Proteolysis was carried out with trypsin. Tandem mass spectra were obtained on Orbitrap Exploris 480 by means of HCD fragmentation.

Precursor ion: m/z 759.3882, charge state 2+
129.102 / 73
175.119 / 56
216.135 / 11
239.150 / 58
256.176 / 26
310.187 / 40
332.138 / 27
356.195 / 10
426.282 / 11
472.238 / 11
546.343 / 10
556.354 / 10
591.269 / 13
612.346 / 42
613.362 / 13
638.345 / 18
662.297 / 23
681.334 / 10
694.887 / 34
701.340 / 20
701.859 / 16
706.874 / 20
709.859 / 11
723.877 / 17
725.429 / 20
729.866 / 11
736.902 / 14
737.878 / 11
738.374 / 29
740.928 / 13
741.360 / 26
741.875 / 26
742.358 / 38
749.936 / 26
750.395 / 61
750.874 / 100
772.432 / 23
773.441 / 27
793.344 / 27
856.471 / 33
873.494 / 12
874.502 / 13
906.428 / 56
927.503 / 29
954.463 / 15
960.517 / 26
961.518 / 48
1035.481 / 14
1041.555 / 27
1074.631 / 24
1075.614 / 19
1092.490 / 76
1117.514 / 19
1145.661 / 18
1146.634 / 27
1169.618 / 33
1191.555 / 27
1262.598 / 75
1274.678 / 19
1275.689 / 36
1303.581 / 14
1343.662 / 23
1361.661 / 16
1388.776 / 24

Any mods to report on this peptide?
Yes, the following: propionamide on C12.

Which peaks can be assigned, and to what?
175.12 y1; 239.15 b2-NH3; 256.18 b2; 310.19 b3-NH3; 332.14 y2-NH3; 426.28 b4; 591.27 y4; 612.35 b6; 662.30 y5; 701.34 y12-NH3^2+; 709.86 y12^2+; 725.43 b7; 750.87 prec-NH3^2+; 793.34 y6; 856.47 b8; 906.43 y7; 927.50 b9; 1035.48 y8; 1041.56 b10; 1092.49 y9; 1169.62 b11; 1191.56 y10; 1262.60 y11; 1343.66 b12

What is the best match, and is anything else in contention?
VRAVGELMANQC[+71.0371]R
Assignment confidence: fairly confident
Next best: none

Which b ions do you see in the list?
b2, b4, b6, b7, b8, b9, b10, b11 and b12.